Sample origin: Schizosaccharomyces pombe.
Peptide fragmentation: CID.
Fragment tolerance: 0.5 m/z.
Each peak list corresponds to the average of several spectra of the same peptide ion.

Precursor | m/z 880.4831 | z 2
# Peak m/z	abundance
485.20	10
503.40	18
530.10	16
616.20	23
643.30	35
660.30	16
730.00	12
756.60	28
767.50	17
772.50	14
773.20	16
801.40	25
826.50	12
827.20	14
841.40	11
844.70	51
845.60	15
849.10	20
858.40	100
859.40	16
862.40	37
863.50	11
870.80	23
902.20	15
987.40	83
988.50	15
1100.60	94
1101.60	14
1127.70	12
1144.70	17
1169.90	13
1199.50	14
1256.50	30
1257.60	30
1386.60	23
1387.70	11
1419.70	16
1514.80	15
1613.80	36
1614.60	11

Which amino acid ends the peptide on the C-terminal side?
Lysine [K].

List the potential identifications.
ILNYGVIEGGQLEQVK
How sure: very strong
Also possible: none close

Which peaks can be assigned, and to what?
y4-H2O or y9-H2O 2+ (485.20) | y4 (503.40) | y5 (616.20) | b6-NH3 (643.30) | b6 (660.30) | y14 2+ (767.50) | b7 (773.20) | y7 (801.40) | y8-NH3 (841.40) | y8 (858.40) | y8 13C (859.40) | b8 (902.20) | y9 (987.40) | y9 13C (988.50) | y10 (1100.60) | y10 13C (1101.60) | b11 (1144.70) | y11 (1199.50) | y12 (1256.50) | b12 (1257.60) | b13 (1386.60) | b13 13C (1387.70) | y13 (1419.70) | b14 (1514.80) | b15 (1613.80)

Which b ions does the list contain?
b6, b7, b8, b11, b12, b13, b14 and b15.

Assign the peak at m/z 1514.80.
m/z 1514.80 corresponds to b14, i.e. the first 14 residues (ILNYGVIEGGQLEQ), charge 1+.

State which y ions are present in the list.
y4, y5, y7, y8, y9, y10, y11, y12, y13 and y14.

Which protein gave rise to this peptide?
Phosphatidylserine decarboxylase proenzyme 1, mitochondrial (psd1, O14333), residues 160 to 175.